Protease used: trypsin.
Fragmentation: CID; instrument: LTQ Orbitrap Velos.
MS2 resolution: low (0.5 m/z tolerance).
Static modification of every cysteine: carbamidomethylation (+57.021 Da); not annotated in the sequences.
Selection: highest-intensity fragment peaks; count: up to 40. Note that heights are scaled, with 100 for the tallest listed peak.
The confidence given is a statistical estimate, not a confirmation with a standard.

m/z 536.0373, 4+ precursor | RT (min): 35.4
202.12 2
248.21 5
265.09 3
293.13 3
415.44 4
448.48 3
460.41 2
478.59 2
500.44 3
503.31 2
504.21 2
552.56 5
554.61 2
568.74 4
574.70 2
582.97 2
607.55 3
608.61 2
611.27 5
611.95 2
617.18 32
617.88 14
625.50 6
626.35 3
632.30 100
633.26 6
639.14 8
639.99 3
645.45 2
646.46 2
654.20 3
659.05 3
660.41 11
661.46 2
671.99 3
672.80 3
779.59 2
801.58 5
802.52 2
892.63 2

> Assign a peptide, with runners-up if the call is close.
* YEGGREHVAHLLFLRDTK - 99%

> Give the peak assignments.
- 248.21: y2 +TK
- 632.30: y5 +LRD
- 779.59: y6 +F
- 892.63: y7 +L
- 607.55: y10^2 +AHL
- 617.18: y16^3
- 660.41: y17^3 +E
- 293.13: b2 +YE
- 500.44: b9^2
- 568.74: b10^2 +H
- 625.50: b11^2 +L
- 265.09: a2
- 633.26: y5 13C

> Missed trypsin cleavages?
2 left uncut: after R5 and R15.

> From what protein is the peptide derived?
Alpha-1-acid glycoprotein 2 (ORM2, P19652), residues 109 to 126.

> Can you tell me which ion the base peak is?
The annotation at m/z 632.30 is y5, which stands for the last 5 residues (LRDTK), charge 1+.

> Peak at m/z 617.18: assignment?
You are looking at y16^3 at m/z 617.18, which corresponds to the last 16 residues (GGREHVAHLLFLRDTK), charge 3+.